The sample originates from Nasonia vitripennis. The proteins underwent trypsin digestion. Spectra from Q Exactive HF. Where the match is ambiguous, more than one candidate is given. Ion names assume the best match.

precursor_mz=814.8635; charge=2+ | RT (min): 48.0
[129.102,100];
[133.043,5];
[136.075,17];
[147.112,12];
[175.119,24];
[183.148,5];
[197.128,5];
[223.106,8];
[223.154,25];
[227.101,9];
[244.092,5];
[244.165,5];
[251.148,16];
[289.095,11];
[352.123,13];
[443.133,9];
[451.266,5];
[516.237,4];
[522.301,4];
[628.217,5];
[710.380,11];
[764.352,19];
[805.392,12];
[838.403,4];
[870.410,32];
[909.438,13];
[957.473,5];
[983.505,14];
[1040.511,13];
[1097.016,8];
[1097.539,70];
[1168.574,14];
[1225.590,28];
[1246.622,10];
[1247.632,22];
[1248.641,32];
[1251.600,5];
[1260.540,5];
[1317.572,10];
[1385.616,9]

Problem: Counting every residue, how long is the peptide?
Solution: The peptide is 15 residues long.

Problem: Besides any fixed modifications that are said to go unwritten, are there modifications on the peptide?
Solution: Yes. The peptide carries the following: carbamidomethylation on C3 and carbamidomethylation on C9.

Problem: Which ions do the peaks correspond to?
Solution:
  133.043 imm(C(cam))
  136.075 imm(Y)
  175.119 y(1)
  244.092 b(2)
  289.095 int C(+57.02)GA
  443.133 b(4)-H2O
  451.266 y(3)
  522.301 y(4)
  628.217 b(7)-H2O
  710.380 y(6)
  870.410 y(7)
  983.505 y(8)
  1040.511 y(9)
  1097.539 y(10)
  1168.574 y(11)
  1225.590 y(12)
  1385.616 y(13)

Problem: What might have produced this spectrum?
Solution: {"ENC(+57.02)GAGGLC(+57.02)STAYLR": 0.99}

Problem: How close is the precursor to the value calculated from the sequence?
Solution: By calculation the m/z is 814.8614, which means an error of +2.6 ppm.

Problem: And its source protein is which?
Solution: Paired amphipathic helix protein Sin3a (A0A7M7T8X0), residues 1250 to 1264; number of other genes with the same peptide: 6.